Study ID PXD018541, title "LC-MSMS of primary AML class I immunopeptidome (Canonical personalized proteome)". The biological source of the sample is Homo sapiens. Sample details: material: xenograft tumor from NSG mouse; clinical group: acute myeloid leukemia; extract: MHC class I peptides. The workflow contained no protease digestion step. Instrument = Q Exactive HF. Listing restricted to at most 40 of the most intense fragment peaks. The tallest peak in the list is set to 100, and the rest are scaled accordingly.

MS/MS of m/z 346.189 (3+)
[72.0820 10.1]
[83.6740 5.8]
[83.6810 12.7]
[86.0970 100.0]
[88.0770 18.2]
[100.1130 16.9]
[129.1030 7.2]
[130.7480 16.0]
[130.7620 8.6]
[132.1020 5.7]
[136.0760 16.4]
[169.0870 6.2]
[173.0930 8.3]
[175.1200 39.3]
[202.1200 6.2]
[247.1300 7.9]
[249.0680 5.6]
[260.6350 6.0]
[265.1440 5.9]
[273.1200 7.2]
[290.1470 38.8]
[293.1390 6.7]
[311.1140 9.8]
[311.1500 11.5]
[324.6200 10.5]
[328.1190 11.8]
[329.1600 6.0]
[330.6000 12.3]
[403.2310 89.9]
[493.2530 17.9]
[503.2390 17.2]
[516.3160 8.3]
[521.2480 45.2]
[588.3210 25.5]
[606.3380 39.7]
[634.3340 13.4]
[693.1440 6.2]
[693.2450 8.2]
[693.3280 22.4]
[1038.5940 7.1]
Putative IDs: {"GRYGSIIDR": 0.99}
Mods: none | Explained intensity: 61% | Protein match: RNA-binding protein 5 (RBM5, P52756) | Protein's organism: Homo sapiens | Observed mass: 1035.545 Da
Matched peaks: 175.12: y1 | 290.15: y2 | 403.23: y3 | 202.12: y3²⁺ | 516.32: y4 | 521.25: b5 | 634.33: b6 | 273.12: y2-NH3 | 503.24: b5-H2O | 493.25: a5 | 606.34: a6 | 86.10: immonium L/I | 136.08: immonium Y